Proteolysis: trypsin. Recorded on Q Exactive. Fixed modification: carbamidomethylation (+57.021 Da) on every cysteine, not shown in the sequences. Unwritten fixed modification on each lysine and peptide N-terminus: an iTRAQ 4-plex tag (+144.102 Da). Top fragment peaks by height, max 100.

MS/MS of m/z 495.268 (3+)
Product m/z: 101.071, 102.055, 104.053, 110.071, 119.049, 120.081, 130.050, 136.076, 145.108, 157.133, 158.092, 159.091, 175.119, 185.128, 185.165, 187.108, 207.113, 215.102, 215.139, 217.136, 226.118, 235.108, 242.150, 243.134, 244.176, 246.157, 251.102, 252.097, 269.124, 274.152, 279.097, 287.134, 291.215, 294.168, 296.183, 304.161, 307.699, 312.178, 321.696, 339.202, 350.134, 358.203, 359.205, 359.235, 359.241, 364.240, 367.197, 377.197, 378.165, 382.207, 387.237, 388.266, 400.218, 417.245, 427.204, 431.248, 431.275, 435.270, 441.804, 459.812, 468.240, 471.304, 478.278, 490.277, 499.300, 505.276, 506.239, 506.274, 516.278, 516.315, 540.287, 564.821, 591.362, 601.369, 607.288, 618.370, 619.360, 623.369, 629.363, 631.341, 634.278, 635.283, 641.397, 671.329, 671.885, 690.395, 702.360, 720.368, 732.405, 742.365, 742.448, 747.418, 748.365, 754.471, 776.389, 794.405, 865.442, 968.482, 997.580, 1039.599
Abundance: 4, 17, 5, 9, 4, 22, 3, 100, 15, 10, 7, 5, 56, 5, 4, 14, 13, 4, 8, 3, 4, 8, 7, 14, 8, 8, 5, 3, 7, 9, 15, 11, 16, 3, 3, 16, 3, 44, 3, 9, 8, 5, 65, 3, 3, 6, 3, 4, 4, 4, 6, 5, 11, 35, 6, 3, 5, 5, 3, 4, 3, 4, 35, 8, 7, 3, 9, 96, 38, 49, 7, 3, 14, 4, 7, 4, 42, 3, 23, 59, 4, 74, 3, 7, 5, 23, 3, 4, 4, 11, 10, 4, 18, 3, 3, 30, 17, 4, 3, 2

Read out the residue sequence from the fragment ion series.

The precursor appears at m/z 495.268 with charge 3+; its neutral mass is 1482.782 Da.

y series, C-terminal end first, starting from the mass of water plus a proton (19.018):
y1 175.119: +156.101 = R
y2 304.161: +129.042 = E
y3 417.245: +113.084 = L/I
y4 516.315: +99.070 = V
y5 631.341: +115.026 = D
y6 794.405: +163.064 = Y
y7 865.442: +71.037 = A
Gap from the last y ion to MH+: 618.35 = a stretch that the mass alone does not identify

Reading the b ions from the N-terminus, with a proton (1.007) as the start:
b1 244.176: +243.169 = V with the terminal +144.10
b2 359.205: +115.029 = D
b3 506.274: +147.069 = F
b4 619.360: +113.086 = L/I
b5 690.395: +71.035 = A
b7 968.482: +278.087 = perhaps D + Y, or M + M(+15.99) (order unknown)

Spectrum assigned to VDFIAYDVLER (calc. 1482.784 Da). These steps cannot tell L from I.

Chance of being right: 99%
Fragment annotation:
y1	175.119
y2	304.161
y3	417.245
y4	516.315
y5	631.341
y6	794.405
y7	865.442
b1	244.176
b2	359.205
b3	506.274
b4	619.360
b5	690.395
b7	968.482
y1-NH3	158.092
y2-NH3	287.134
y3-NH3	400.218
y6-H2O	776.389
a3	478.278
a4	591.362
int. IA-CO	157.133
int. IA	185.128
int. DV-CO	187.108
int. AY-CO	207.113
int. DV	215.102
int. LE-CO	215.139
int. AY	235.108
int. LE	243.134
int. YD-CO	251.102
int. YD	279.097
int. AYD	350.134
int. YDV	378.165
E immonium	102.055
F immonium	120.081
Y immonium	136.076
cleaved tag	145.108